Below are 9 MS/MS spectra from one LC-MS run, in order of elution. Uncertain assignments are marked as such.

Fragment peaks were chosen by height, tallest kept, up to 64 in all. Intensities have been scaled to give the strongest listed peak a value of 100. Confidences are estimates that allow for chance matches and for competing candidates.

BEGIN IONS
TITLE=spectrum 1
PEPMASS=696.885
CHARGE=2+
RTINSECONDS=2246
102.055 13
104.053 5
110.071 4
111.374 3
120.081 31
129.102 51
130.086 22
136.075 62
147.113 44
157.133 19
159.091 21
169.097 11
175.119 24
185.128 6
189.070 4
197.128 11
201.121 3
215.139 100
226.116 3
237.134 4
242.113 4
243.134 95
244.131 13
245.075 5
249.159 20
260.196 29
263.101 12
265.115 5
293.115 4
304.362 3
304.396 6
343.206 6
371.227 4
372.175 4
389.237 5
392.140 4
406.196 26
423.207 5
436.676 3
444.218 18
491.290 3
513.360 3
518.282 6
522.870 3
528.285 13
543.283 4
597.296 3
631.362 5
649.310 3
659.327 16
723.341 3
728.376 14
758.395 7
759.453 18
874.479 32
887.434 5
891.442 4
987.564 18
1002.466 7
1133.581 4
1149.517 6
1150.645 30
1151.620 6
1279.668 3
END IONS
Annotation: none
Candidate sequences: unassigned

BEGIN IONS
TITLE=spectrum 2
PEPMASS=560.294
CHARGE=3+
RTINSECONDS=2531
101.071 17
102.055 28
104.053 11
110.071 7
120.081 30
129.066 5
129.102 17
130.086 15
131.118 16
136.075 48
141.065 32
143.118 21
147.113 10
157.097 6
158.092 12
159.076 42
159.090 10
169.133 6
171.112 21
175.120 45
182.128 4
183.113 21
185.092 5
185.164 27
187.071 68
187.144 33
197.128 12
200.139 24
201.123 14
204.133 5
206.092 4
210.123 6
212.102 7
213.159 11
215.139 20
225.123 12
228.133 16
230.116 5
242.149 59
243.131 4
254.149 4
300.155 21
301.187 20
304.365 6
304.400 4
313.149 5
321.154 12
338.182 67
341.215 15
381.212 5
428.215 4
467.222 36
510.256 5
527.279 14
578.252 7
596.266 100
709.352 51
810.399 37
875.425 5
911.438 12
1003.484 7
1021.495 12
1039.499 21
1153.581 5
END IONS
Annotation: none
Candidate sequences: no confident match

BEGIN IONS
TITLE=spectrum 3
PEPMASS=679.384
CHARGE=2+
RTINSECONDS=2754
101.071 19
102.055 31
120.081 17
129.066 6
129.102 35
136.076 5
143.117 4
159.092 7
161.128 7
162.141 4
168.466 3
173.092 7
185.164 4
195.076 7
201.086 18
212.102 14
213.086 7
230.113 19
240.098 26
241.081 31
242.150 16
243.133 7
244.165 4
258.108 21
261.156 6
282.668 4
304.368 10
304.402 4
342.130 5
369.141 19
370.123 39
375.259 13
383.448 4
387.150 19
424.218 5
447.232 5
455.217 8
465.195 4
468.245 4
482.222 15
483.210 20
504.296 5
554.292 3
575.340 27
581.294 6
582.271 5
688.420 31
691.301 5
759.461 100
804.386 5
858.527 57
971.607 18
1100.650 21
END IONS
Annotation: none
Candidate sequences: no confident match

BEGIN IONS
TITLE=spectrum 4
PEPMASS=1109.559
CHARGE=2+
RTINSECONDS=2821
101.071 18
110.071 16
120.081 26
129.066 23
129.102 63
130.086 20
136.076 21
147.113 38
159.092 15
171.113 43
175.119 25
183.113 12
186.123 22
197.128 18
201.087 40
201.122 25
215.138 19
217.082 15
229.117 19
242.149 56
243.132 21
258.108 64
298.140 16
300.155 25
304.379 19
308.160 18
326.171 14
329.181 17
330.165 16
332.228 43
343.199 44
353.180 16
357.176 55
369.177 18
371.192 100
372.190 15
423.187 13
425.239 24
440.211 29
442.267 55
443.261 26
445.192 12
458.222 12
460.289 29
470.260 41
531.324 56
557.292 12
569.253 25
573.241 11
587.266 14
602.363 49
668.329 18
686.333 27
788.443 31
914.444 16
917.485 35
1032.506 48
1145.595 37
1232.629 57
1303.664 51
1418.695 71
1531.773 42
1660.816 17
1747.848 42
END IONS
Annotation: 371.192 -> b(4), 1418.695 -> y(13), 258.108 -> int. GAE, 129.102 -> y(1)-H2O, 1232.629 -> y(11), 531.324 -> y(5), 242.149 -> b(3), 442.267 -> a(5), 357.176 -> int. GAEV, 1303.664 -> y(12), 602.363 -> y(6), 1032.506 -> y(9), 343.199 -> a(4), 332.228 -> y(3), 171.113 -> b(2), 1747.848 -> y(16), 1531.773 -> y(14), 470.260 -> b(5), 201.087 -> int. AE, 147.113 -> y(1), 1145.595 -> y(10), 917.485 -> y(8), 788.443 -> y(7), 460.289 -> y(4), 686.333 -> b(7), 443.261 -> y(4)-NH3, 300.155 -> int. AEV, 201.122 -> int. SI, 129.066 -> int. GA, 186.123 -> int. GK, 243.132 -> int. EL, 130.086 -> y(1)-NH3, 215.138 -> int. EL-CO, 229.117 -> int. EV, 101.071 -> imm. Q, 668.329 -> b(7)-H2O, 1660.816 -> y(15), 330.165 -> int. SEL, 353.180 -> b(4)-H2O, 914.444 -> b(9), 217.082 -> int. SE, 159.092 -> imm. W, 183.113 -> int. SI-H2O, 445.192 -> int. EVSE, 557.292 -> b(6)
Candidate sequences:
  LGAEVSELDASIDEWAAQGKK selected as M+1	confident, 99%
PTMs: none

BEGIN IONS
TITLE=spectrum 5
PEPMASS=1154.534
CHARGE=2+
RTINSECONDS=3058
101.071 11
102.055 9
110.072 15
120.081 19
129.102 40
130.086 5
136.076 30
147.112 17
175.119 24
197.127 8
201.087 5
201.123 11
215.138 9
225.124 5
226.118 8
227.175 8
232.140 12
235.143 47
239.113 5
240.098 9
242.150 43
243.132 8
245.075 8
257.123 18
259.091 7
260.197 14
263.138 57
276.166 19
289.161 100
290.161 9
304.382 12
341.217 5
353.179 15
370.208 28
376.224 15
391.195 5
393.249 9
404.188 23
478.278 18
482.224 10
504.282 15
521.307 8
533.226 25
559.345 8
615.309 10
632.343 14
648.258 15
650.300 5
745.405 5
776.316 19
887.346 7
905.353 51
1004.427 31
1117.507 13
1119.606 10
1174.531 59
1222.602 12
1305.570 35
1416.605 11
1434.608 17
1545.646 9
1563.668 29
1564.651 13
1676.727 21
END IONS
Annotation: 289.161 -> y(3), 1174.531 -> y(11), 263.138 -> b(2), 905.353 -> y(8), 235.143 -> a(2), 242.150 -> int. LQ, 1305.570 -> y(12), 1004.427 -> y(9), 136.076 -> imm. Y, 1563.668 -> y(14), 370.208 -> int. LQQ, 533.226 -> y(5), 175.119 -> y(1), 404.188 -> y(4), 1676.727 -> y(15), 776.316 -> y(7), 257.123 -> int. QQ, 1434.608 -> y(13), 376.224 -> b(3), 648.258 -> y(6), 504.282 -> b(4), 632.343 -> b(5), 1117.507 -> y(10), 232.140 -> y(2), 101.071 -> imm. Q, 1416.605 -> y(13)-H2O, 615.309 -> b(5)-NH3, 102.055 -> imm. E, 215.138 -> int. LE-CO, 1545.646 -> y(14)-H2O, 245.075 -> int. DE, 243.132 -> int. LE, 259.091 -> int. EE, 887.346 -> y(8)-H2O, 225.124 -> int. LE-H2O, 341.217 -> int. VLQ
Candidate sequences:
  YVLQQLEEMGLVEQDEN[Deamidated]GGR	confident, 99%
PTMs: deamidation on N17

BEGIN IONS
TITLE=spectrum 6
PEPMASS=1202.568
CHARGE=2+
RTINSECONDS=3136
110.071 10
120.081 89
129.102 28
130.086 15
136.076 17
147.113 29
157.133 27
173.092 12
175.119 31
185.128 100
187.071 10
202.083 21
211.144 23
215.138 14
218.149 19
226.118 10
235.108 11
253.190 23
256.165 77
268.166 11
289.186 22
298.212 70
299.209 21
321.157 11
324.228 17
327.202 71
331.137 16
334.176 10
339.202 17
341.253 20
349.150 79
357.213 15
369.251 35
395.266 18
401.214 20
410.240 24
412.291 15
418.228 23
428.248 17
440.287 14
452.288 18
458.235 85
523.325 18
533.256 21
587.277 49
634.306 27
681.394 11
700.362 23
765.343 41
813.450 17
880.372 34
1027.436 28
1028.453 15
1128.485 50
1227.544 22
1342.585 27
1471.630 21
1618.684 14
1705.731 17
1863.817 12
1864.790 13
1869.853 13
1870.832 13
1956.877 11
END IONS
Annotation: none
Candidate sequences: no reliable match

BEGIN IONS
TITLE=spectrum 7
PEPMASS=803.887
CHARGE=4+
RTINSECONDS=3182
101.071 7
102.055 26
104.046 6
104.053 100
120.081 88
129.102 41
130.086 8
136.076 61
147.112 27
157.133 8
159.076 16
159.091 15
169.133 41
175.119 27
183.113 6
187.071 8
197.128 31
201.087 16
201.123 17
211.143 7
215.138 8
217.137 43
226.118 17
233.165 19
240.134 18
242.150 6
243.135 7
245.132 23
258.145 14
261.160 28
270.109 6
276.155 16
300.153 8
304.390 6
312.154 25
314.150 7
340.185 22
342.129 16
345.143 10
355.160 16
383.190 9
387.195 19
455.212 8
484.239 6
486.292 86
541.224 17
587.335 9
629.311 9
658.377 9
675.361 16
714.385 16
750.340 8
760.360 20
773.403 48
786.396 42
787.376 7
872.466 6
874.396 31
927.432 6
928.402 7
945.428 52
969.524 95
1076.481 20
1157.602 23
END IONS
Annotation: 104.053 -> imm. M, 969.524 -> y(9), 120.081 -> imm. F, 486.292 -> y(4), 945.428 -> b(8), 773.403 -> y(7), 217.137 -> int. LM-CO, 129.102 -> y(1)-H2O, 169.133 -> int. PV-CO, 874.396 -> b(7), 197.128 -> int. PV, 261.160 -> int. LF, 147.112 -> y(1), 102.055 -> imm. E, 312.154 -> int. PVD, 245.132 -> int. LM, 1157.602 -> y(11), 340.185 -> int. PLE, 1076.481 -> b(9), 760.360 -> b(6), 233.165 -> int. LF-CO, 240.134 -> b(2)-H2O, 276.155 -> y(2), 159.076 -> int. GT, 258.145 -> b(2), 658.377 -> y(6), 383.190 -> int. PVDA, 587.335 -> y(5), 629.311 -> b(5), 300.153 -> int. DAL, 187.071 -> int. DA, 215.138 -> int. EI-CO, 130.086 -> y(1)-NH3, 211.143 -> int. PL, 243.135 -> int. EI, 928.402 -> b(8)-NH3, 872.466 -> y(8), 484.239 -> int. PVDAT, 927.432 -> b(8)-H2O
Candidate sequences:
  KEIEEMNAMGTEDALFLMSTPVDATPLEK selected as M+2	confident, 99%
PTMs: none

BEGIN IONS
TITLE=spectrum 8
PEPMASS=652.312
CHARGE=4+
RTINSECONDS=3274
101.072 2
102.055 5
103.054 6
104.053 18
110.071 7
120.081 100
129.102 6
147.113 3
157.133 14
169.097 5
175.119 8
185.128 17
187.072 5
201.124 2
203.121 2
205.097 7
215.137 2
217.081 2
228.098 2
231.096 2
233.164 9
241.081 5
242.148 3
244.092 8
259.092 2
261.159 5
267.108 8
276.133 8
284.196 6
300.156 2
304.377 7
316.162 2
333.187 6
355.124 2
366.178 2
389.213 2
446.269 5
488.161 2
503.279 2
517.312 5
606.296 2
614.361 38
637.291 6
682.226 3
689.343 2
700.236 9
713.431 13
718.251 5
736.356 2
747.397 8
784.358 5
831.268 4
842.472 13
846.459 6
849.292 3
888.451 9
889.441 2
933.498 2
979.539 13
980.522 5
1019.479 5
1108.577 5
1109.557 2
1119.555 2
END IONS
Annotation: 120.081 -> imm. F, 614.361 -> y(6), 104.053 -> imm. M, 185.128 -> int. AL, 157.133 -> int. AL-CO, 842.472 -> y(8), 979.539 -> y(9), 713.431 -> y(7), 233.164 -> int. FI-CO, 700.236 -> b(7)-H2O, 175.119 -> y(1), 244.092 -> int. EGG, 276.133 -> int. FGA, 267.108 -> int. EH, 110.071 -> imm. H, 205.097 -> int. FG, 333.187 -> y(3), 187.072 -> int. EG, 102.055 -> a(1), 1108.577 -> y(10), 718.251 -> b(7), 517.312 -> y(5), 241.081 -> b(2)-H2O, 169.097 -> int. PA, 446.269 -> y(4), 261.159 -> int. FI, 242.148 -> int. GAL, 849.292 -> b(8), 217.081 -> int. DT, 231.096 -> a(2), 316.162 -> y(3)-NH3, 259.092 -> b(2), 366.178 -> int. HEV, 355.124 -> b(4)-H2O, 201.124 -> int. IS
Candidate sequences:
  EEGGEDTMFIFGALEHEVPAISAR selected as M+1	confident, 99%
PTMs: none

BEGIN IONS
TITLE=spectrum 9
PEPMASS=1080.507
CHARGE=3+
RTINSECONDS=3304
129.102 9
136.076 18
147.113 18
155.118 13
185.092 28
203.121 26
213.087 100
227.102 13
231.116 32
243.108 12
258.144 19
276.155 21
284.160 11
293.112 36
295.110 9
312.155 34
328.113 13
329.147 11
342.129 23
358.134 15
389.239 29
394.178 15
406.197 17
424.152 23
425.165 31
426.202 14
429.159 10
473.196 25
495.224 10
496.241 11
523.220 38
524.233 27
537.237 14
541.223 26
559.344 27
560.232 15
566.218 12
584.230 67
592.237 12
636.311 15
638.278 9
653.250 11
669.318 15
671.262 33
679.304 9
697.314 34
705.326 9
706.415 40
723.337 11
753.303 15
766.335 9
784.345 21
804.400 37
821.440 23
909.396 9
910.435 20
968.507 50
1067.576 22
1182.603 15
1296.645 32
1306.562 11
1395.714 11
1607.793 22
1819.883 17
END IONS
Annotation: 213.087 -> int. PD, 584.230 -> int. PEDGGQ, 968.507 -> y(8), 706.415 -> y(6), 523.220 -> b(4), 804.400 -> y(14)^2, 293.112 -> int. YE, 312.155 -> int. PDV, 231.116 -> b(2), 1296.645 -> y(11), 425.165 -> int. PDPD, 389.239 -> y(3), 185.092 -> int. SP, 559.344 -> y(5), 524.233 -> int. PDPDV, 203.121 -> a(2), 541.223 -> int. PDVND, 821.440 -> y(7), 424.152 -> int. MYE, 342.129 -> int. PED, 1067.576 -> y(9), 1607.793 -> y(14), 276.155 -> y(2), 910.435 -> y(16)^2, 258.144 -> y(2)-H2O, 136.076 -> imm. Y, 147.113 -> y(1), 1819.883 -> y(16), 406.197 -> int. YEI, 394.178 -> b(3), 1182.603 -> y(10), 358.134 -> int. DGGQ, 636.311 -> b(5), 537.237 -> int. MYEI, 227.102 -> int. PE, 328.113 -> int. DPD, 243.108 -> int. GGQ, 723.337 -> b(6), 329.147 -> int. DVN, 1306.562 -> b(12), 1395.714 -> y(12), 429.159 -> int. SPED, 495.224 -> a(4), 129.102 -> y(1)-H2O, 705.326 -> b(6)-H2O, 295.110 -> int. MY, 638.278 -> int. PDPDVN
Candidate sequences:
  VMYEISPEDGGQIPDPDVNDVFDFGLLEK selected as M+1	confident, 99%
PTMs: none

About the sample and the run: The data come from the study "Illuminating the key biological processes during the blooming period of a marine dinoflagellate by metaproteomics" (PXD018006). Sampled organism(s): Prorocentrum donghaiense. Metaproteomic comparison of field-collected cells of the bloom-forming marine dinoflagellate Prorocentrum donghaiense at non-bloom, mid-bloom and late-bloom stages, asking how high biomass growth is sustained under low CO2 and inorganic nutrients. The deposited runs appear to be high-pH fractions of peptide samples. Trypsin digestion, Strata-X C18 desalting, high-pH reversed-phase fractionation into 10 fractions, each analysed twice by nano-LC-MS/MS on a Q Exactive HF, data-dependent top-30 acquisition, label-free. Experimental condition: material: cells (field phytoplankton); setting: coastal sea, dinoflagellate bloom area; extract: tryptic peptides, high-pH reversed-phase fraction. Cleavage enzyme: trypsin. The mass spectrometer used was Q Exactive HF, with HCD as the fragmentation method.